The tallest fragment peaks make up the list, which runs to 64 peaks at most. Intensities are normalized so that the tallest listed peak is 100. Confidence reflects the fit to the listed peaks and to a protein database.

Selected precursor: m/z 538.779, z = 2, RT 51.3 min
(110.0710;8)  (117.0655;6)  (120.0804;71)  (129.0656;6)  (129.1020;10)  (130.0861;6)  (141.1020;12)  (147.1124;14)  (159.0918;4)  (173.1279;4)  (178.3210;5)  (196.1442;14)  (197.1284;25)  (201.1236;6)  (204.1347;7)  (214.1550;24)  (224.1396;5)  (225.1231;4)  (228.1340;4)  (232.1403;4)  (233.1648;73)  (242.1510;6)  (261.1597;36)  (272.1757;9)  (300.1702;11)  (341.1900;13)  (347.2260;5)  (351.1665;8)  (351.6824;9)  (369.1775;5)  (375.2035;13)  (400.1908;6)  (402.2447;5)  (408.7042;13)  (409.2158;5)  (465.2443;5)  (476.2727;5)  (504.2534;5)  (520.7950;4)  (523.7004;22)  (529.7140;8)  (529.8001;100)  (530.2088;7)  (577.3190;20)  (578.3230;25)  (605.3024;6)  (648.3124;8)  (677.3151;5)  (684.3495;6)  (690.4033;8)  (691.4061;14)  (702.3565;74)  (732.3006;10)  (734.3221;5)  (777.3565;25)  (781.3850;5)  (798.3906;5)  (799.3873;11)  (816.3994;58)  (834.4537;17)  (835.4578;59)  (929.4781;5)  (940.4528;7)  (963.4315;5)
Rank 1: FLNPTYHGK
Chance of being right: 0.99
Modified residues: none
Elemental formula: C51H73N13O13
Calculated monoisotopic mass: 1075.5451 Da
Matched intensity: 45%
Bonds covered: 8 of 8
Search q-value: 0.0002
Peptide ends: one end was not made by the enzyme
Residues the ladder does not order: none
Marked peaks: [(110.0710, "imm H"), (120.0804, "imm F"), (129.1020, "y(1)-H2O"), (130.0861, "y(1)-NH3"), (147.1124, "y(1)"), (204.1347, "y(2)"), (228.1340, "int(LN)"), (233.1648, "a(2)"), (261.1597, "b(2)"), (341.1900, "y(3)"), (351.6824, "y(6) 2+"), (375.2035, "b(3)"), (400.1908, "y(7)-NH3 2+"), (408.7042, "y(7) 2+"), (465.2443, "y(8) 2+"), (504.2534, "y(4)"), (605.3024, "y(5)"), (684.3495, "y(6)-H2O"), (702.3565, "y(6)"), (798.3906, "y(7)-H2O"), (816.3994, "y(7)"), (929.4781, "y(8)")]

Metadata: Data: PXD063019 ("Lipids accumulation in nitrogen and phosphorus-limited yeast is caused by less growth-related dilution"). The study covers Yarrowia lipolytica and Rhodotorula toruloides. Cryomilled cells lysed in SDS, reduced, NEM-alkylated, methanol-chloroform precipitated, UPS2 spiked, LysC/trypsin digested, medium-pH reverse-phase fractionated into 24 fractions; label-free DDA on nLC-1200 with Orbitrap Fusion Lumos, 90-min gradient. The sample: strain: IFO0880; material: cells; method: label-free data-dependent acquisition, Orbitrap Fusion Lumos. The protease used was trypsin. MS/MS fragmentation: HCD.